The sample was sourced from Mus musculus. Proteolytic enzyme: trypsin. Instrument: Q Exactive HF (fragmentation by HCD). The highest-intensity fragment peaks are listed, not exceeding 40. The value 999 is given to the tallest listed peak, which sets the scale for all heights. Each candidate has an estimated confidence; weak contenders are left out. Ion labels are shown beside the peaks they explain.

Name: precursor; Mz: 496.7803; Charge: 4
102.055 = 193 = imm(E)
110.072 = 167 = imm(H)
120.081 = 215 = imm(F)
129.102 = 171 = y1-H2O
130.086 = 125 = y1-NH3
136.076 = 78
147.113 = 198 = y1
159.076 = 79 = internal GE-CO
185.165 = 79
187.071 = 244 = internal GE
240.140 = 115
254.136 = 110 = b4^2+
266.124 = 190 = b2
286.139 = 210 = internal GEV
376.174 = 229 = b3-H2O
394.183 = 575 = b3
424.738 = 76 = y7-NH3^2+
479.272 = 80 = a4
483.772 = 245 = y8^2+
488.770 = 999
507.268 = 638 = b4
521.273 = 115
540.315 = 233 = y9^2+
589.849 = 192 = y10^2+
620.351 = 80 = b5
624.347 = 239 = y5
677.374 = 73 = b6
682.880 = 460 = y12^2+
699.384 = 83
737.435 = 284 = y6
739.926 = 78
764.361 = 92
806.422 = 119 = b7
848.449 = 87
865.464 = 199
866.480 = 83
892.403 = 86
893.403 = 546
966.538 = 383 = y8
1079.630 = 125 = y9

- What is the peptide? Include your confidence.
    HQQLLGEVLTQLSSRFK | 99%

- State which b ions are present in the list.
  b2, b3, b4, b5, b6 and b7.